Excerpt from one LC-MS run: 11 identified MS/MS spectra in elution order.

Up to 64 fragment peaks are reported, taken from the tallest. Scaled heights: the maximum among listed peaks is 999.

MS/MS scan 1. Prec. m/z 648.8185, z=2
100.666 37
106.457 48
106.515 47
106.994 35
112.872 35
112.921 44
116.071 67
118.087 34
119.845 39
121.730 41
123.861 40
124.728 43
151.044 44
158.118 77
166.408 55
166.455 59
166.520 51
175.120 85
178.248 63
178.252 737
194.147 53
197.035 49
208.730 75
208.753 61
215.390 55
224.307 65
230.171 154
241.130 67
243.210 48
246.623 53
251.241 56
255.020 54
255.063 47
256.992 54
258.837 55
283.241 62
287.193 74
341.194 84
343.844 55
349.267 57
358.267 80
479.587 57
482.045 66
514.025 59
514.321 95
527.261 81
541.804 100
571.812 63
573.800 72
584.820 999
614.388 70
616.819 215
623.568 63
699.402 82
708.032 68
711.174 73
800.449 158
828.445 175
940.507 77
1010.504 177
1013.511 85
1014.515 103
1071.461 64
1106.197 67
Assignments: 616.819 [precursor-CH4SO++]; 828.445 [b6+]; 800.449 [a6+]; 230.171 [cleaved tag]; 514.321 [b3+]; 175.120 [y1+]; 699.402 [b5+]; 358.267 [a2+]; 287.193 [b1+]
Candidate sequences:
#1 [TMT6plex]-GVQQGEM[Oxidation]M[Oxidation]R | 90%

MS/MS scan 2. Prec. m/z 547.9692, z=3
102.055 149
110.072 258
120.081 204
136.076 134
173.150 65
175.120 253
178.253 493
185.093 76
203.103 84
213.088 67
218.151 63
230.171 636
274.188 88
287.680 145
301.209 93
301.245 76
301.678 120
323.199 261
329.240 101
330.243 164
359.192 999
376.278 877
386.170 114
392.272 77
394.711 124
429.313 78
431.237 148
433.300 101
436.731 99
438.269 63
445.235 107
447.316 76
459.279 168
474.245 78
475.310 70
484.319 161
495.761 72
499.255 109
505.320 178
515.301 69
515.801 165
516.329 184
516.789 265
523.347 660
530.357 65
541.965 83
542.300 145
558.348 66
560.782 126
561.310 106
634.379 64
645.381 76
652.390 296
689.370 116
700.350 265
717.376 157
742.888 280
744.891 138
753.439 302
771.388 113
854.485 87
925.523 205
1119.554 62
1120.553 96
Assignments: 359.192 [b4++]; 376.278 [y1+]; 523.347 [y2+]; 230.171 [cleaved tag]; 753.439 [y4+]; 652.390 [y3+]; 700.350 [b4-NH3+]; 925.523 [y6+]; 120.081 [imm(F)]; 717.376 [b4+]; 102.055 [imm(E)]; 542.300 [precursor-H2O+++ 13C]; 394.711 [b5++]; 301.678 [b3++]; 771.388 [b5-NH3+]; 445.235 [b6++]; 854.485 [y5+]; 203.103 [int TT]; 541.965 [precursor-H2O+++]; 185.093 [int TT-H2O]; 495.761 [b7++]; 634.379 [y3-H2O+]; 1119.554 [b8+]
Candidate sequences:
#1 [TMT6plex]-RSEDATTEFK[TMT6plex] | 99%

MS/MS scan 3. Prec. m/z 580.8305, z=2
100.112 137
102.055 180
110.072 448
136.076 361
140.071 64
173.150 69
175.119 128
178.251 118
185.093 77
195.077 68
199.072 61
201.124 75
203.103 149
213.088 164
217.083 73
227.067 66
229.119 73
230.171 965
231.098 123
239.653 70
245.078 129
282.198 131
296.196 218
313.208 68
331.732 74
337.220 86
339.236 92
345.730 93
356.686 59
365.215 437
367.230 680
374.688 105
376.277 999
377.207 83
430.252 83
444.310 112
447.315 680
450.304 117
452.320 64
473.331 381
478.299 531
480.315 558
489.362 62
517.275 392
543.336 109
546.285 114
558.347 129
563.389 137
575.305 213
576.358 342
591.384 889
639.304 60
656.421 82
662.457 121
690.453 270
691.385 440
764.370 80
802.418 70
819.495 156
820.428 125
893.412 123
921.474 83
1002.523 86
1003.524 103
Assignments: 230.171 [cleaved tag]; 102.055 [imm(E)]; 175.119 [y1+]; 543.336 [b3+]; 430.252 [b2+]; 656.421 [b4+]
Candidate sequences:
#1 [TMT6plex]-AELLENSR | 90%

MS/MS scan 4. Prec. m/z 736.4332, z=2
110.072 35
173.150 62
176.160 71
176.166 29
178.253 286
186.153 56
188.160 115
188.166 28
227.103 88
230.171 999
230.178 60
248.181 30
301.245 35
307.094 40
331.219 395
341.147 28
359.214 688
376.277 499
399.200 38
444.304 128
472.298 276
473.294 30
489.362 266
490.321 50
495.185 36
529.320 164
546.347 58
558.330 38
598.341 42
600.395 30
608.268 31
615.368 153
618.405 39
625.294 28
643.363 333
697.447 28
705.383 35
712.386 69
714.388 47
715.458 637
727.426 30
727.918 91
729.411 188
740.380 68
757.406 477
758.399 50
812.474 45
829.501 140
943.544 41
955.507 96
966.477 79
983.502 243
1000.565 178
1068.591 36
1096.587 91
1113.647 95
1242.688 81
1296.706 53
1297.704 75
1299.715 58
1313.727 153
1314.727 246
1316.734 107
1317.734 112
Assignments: 230.171 [cleaved tag]; 359.214 [b1+]; 715.458 [y4+]; 376.277 [y1+]; 757.406 [b5+]; 331.219 [a1+]; 643.363 [b4+]; 472.298 [b2+]; 489.362 [y2+]; 983.502 [b7+]; 729.411 [a5+]; 1000.565 [y7+]; 529.320 [b3+]; 615.368 [a4+]; 829.501 [y5+]; 444.304 [a2+]; 955.507 [a7+]; 1113.647 [y8+]; 1096.587 [b8+]; 727.918 [precursor-NH3++]; 227.103 [int PE]; 966.477 [b7-NH3+]; 740.380 [b5-NH3+]; 812.474 [y5-NH3+]; 943.544 [y6+]; 618.405 [y3+]; 399.200 [int IGNN]; 1068.591 [a8+]; 727.426 [precursor-H2O++]; 600.395 [y3-H2O+]; 341.147 [int NPE]; 697.447 [y4-H2O+]
Candidate sequences:
#1 [TMT6plex]-EIGNNPEIK[TMT6plex] | 99%

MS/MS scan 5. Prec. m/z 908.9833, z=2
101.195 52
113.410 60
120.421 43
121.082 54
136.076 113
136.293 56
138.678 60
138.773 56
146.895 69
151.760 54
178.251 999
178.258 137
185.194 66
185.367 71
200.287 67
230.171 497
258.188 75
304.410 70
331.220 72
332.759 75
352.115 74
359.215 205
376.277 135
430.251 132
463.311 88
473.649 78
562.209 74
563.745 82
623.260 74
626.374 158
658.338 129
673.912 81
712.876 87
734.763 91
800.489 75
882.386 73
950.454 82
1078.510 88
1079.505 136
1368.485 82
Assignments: 230.171 [cleaved tag]; 359.215 [b1+]; 626.374 [y3+]; 376.277 [y1+]; 430.251 [b2+]; 658.338 [b4+]; 136.076 [imm(Y)]; 1078.510 [b7+]; 463.311 [y2+]; 331.220 [a1+]
Candidate sequences:
#1 [TMT6plex]-EANNYQELYSK[TMT6plex] | 99%

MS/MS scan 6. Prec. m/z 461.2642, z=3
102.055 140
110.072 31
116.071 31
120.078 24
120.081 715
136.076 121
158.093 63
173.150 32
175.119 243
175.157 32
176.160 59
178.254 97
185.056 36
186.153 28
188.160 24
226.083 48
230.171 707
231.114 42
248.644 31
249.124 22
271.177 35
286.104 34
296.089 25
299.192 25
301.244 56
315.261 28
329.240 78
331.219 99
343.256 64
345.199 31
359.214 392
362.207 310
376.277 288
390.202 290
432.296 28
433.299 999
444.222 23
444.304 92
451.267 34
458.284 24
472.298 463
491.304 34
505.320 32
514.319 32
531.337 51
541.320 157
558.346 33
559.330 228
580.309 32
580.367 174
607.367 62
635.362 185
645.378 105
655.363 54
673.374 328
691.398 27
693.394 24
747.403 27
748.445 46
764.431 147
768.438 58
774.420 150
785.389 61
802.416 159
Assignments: 433.299 [y2+]; 120.081 [imm(F)]; 230.171 [cleaved tag]; 472.298 [b2+]; 359.214 [b1+]; 673.374 [b4+]; 376.277 [y1+]; 559.330 [b3+]; 580.367 [y3+]; 802.416 [b5+]; 541.320 [b3-H2O+]; 774.420 [a5+]; 102.055 [imm(E)]; 645.378 [a4+]; 331.219 [a1+]; 444.304 [a2+]; 785.389 [b5-NH3+]; 655.363 [b4-H2O+]; 531.337 [a3+]; 691.398 [y4-H2O+]
Candidate sequences:
#1 [TMT6plex]-ELSNEFGK[TMT6plex] | 99%

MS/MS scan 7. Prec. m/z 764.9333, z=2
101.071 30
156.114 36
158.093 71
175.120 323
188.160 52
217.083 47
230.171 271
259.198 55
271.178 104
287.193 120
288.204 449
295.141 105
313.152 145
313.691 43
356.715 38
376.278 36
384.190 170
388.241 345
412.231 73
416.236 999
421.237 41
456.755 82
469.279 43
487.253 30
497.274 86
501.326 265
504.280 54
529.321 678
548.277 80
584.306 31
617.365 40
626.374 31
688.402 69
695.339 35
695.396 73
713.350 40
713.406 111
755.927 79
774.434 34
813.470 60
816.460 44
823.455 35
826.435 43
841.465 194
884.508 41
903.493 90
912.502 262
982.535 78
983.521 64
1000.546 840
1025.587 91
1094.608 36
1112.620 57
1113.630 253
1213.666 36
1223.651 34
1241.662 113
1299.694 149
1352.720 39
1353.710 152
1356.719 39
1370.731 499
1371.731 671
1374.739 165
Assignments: 416.236 [b2+]; 1000.546 [y9+]; 529.321 [b3+]; 288.204 [y2+]; 388.241 [a2+]; 175.120 [y1+]; 230.171 [cleaved tag]; 501.326 [a3+]; 912.502 [b7+]; 1113.630 [y10+]; 841.465 [b6+]; 384.190 [int PSQA]; 313.152 [int PSQ]; 287.193 [b1+]; 1241.662 [b10+]; 713.406 [b5+]; 295.141 [int PSQ-H2O]; 271.178 [y2-NH3+]; 1025.587 [b8+]; 903.493 [y8+]; 497.274 [int PSQAL]; 755.927 [precursor-H2O++]; 982.535 [y9-H2O+]; 695.396 [b5-H2O+]; 158.093 [y1-NH3+]; 688.402 [y6+]; 983.521 [y9-NH3+]; 813.470 [a6+]; 1112.620 [b9+]; 259.198 [a1+]; 504.280 [y4+]; 217.083 [int SE]; 816.460 [y7+]; 884.508 [a7+]; 617.365 [y5+]; 1213.666 [a10+]; 1094.608 [b9-H2O+]; 823.455 [b6-H2O+]; 1223.651 [b10-H2O+]; 584.306 [int PSQALS]; 626.374 [b4+]; 487.253 [y4-NH3+]; 101.071 [imm(Q)]
Candidate sequences:
#1 [TMT6plex]-GEIPSQALSEIR | 99%

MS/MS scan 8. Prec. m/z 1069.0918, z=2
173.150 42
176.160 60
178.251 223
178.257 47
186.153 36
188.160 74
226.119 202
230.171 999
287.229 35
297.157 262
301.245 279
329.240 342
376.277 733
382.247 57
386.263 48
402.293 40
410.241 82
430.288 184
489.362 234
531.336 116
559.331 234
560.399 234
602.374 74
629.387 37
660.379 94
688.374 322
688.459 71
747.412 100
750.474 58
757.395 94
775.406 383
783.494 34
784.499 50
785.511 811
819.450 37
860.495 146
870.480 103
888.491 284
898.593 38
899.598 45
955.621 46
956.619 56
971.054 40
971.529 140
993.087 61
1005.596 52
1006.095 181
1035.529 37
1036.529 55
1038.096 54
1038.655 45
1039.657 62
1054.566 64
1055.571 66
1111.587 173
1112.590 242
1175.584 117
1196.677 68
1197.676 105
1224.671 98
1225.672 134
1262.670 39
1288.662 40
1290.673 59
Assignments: 230.171 [cleaved tag]; 785.511 [y5+]; 376.277 [y1+]; 775.406 [b5+]; 329.240 [b1+]; 688.374 [b4+]; 888.491 [b6+]; 301.245 [a1+]; 297.157 [int PQA]; 489.362 [y2+]; 559.331 [b3+]; 560.399 [y3+]; 226.119 [int PQ]; 430.288 [b2+]; 860.495 [a6+]; 971.529 [b7-CH4SO+]; 1175.584 [b9-CH4SO+]; 531.336 [a3+]; 870.480 [b6-H2O+]; 747.412 [a5+]; 660.379 [a4+]; 757.395 [b5-H2O+]; 410.241 [int IPQA]; 688.459 [y4+]; 955.621 [y7+]; 1038.655 [y8-CH4SO+]; 1288.662 [b10-CH4SO+]; 402.293 [a2+]; 898.593 [y6+]; 1035.529 [b7+]
Candidate sequences:
#1 [TMT6plex]-VTEESLM[Oxidation]M[Oxidation]GIPQAIK[TMT6plex] | 99%

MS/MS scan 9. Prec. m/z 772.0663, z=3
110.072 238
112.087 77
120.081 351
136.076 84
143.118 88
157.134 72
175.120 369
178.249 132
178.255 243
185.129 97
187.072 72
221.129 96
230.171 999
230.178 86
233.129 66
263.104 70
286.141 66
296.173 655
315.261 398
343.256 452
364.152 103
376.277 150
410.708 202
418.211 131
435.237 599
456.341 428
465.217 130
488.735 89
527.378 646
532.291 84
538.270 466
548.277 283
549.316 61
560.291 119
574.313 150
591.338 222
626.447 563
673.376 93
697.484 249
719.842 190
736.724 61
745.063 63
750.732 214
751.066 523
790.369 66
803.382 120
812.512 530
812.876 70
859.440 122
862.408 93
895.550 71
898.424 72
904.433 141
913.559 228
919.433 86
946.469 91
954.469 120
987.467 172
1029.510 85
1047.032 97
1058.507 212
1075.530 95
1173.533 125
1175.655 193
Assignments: 230.171 [cleaved tag]; 296.173 [y4++]; 527.378 [b3+]; 435.237 [y3+]; 626.447 [b4+]; 812.512 [b6+]; 751.066 [precursor-CH4SO+++ 13C]; 343.256 [b1+]; 456.341 [b2+]; 315.261 [a1+]; 175.120 [y1+]; 120.081 [imm(F)]; 697.484 [b5+]; 913.559 [b7+]; 591.338 [y4+]; 750.732 [precursor-CH4SO+++]; 410.708 [y6++]; 1175.655 [b9+]; 574.313 [y4-NH3+]; 904.433 [y7-NH3+]; 418.211 [y3-NH3+]; 803.382 [y6-NH3+]; 364.152 [int DTF]; 185.129 [int LA]; 1075.530 [y9-CH4SO+]; 136.076 [imm(Y)]; 112.087 [imm(R-NH3)]; 157.134 [int LA-CO]; 187.072 [int AD]; 895.550 [b7-H2O+]; 263.104 [int FD]; 286.141 [int VAD]
Candidate sequences:
#1 [TMT6plex]-ILAVADTFDAM[Oxidation]TNDRPYR | 99%

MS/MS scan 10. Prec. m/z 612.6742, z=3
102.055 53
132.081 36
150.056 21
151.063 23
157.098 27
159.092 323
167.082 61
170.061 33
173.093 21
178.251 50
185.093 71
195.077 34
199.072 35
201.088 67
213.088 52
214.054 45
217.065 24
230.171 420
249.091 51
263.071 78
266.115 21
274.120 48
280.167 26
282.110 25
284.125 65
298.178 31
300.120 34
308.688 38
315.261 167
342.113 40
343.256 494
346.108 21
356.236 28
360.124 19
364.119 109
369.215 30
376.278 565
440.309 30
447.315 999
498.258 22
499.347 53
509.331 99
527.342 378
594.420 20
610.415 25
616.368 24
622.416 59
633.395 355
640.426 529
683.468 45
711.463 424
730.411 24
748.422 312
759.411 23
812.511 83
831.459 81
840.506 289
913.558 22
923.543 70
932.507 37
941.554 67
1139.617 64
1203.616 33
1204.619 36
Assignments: 447.315 [y2+]; 376.278 [y1+]; 640.426 [b4+]; 343.256 [b1+]; 711.463 [b5+]; 230.171 [cleaved tag]; 527.342 [b3+]; 633.395 [y3+]; 159.092 [imm(W)]; 748.422 [y4+]; 840.506 [b6+]; 315.261 [a1+]; 364.119 [int TM[Oxidation]D]; 509.331 [b3-H2O+]; 812.511 [a6+]; 831.459 [y5-CH4SO+]; 263.071 [int M[Oxidation]D]; 185.093 [int PS]; 923.543 [b7-H2O+]; 941.554 [b7+]; 201.088 [int AE]; 1139.617 [b9-CH4SO+]; 167.082 [int PS-H2O]; 622.416 [b4-H2O+]; 102.055 [imm(E)]; 499.347 [a3+]; 249.091 [int TM[Oxidation]]; 683.468 [a5+]; 308.688 [y3-NH3++]; 932.507 [y6-CH4SO+]; 1204.619 [b9+ 13C]; 1203.616 [b9+]; 298.178 [int PSI]; 440.309 [b2+]; 369.215 [int PSIA]; 157.098 [int PS-CO]; 280.167 [int PSI-H2O]; 616.368 [y3-NH3+]; 730.411 [y4-H2O+]; 913.558 [a7+]; 498.258 [int PSIAE]; 346.108 [int TM[Oxidation]D-H2O]; 173.093 [int AE-CO]
Candidate sequences:
#1 [TMT6plex]-LPSIAETM[Oxidation]DWAK[TMT6plex] | 99%

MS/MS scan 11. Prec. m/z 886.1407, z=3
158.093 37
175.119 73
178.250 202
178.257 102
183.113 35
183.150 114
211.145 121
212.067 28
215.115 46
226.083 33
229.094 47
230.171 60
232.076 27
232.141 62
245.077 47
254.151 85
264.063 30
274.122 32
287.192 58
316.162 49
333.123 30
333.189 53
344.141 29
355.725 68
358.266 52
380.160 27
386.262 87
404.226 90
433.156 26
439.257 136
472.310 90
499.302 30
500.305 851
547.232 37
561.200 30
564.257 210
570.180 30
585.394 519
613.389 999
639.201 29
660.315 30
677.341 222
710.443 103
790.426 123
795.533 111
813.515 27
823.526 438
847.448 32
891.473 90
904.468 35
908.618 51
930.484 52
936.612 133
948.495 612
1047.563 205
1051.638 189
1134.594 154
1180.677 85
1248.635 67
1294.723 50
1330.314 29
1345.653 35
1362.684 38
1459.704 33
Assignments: 613.389 [b4+]; 500.305 [b3+]; 948.495 [y9+]; 585.394 [a4+]; 823.526 [b6+]; 677.341 [y6+]; 564.257 [y5+]; 1047.563 [y10+]; 1051.638 [b8+]; 1134.594 [y11+]; 439.257 [int PILD]; 936.612 [b7+]; 790.426 [y7+]; 211.145 [int IP]; 183.150 [int IP-CO]; 795.533 [a6+]; 710.443 [b5+]; 472.310 [a3+]; 404.226 [y4+]; 891.473 [y8+]; 386.262 [b2+]; 1180.677 [b9+]; 175.119 [y1+]; 1248.635 [y12+]; 232.141 [y2+]; 230.171 [cleaved tag]; 287.192 [b1+]; 333.189 [y3+]; 358.266 [a2+]; 930.484 [y9-H2O+]; 908.618 [a7+]; 1294.723 [b10+]; 316.162 [y3-NH3+]; 229.094 [int NN]; 245.077 [int DE]; 215.115 [y2-NH3+]; 1362.684 [y13+]; 158.093 [y1-NH3+]; 547.232 [y5-NH3+]; 1345.653 [y13-NH3+]; 1459.704 [y14-NH3+]; 274.122 [y5-NH3++]; 333.123 [int C[Carbamidomethyl]AT]; 660.315 [y6-NH3+]; 232.076 [int C[Carbamidomethyl]A]
Candidate sequences:
#1 [TMT6plex]-GVNIPILDENNNSVGTIIC[Carbamidomethyl]ATGR | 99%

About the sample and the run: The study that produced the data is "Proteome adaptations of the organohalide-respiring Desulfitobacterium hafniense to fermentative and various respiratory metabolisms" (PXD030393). The sample material stems from Desulfitobacterium hafniense DCB-2. Digestion: trypsin. Precursors were fragmented using HCD; instrument: Orbitrap Fusion Lumos.